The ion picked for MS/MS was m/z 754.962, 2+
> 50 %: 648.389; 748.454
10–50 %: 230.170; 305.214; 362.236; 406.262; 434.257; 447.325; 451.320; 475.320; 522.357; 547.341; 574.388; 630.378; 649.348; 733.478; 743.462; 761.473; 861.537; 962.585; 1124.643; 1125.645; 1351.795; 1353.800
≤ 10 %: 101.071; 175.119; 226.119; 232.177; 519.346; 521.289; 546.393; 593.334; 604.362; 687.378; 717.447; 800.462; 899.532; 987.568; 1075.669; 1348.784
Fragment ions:
* 451.320 = y1+ +K[TMTpro]
* 522.357 = y2+ +A
* 748.454 = y4+ +PE
* 861.537 = y5+ +L
* 962.585 = y6+ +T
* 1075.669 = y7+ +I
* 434.257 = b1+ +[TMTpro]-E
* 547.341 = b2+ +I
* 648.389 = b3+ +T
* 761.473 = b4+ +L
* 987.568 = b6+ +PE
* 630.378 = b3-H2O+
* 743.462 = b4-H2O+
* 406.262 = a1+
* 519.346 = a2+
* 733.478 = a4+
* 305.214 = whole tag
What it could be: {"[TMTpro]-EITLPEAK[TMTpro]": "99%"}
Modifications: a TMTpro tag on the N-terminus and a TMTpro tag on K8
Intensity explained: 60%
Bonds covered: 6 of 7
Protein match: Poly(A) RNA polymerase GLD2 (Tent2, Q91YI6)

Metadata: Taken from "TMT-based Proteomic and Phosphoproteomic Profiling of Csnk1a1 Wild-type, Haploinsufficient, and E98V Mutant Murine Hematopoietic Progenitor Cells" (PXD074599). Organism(s): Mus musculus. Experimental condition: material: hematopoietic progenitor cells; extract: total proteome; mixed genotypes: Csnk1a1 wild type, heterozygous floxed, haploinsufficient, E98V mutant; fraction: 28. The enzyme used for digestion was trypsin. Instrument and fragmentation method: Orbitrap Exploris 480, HCD.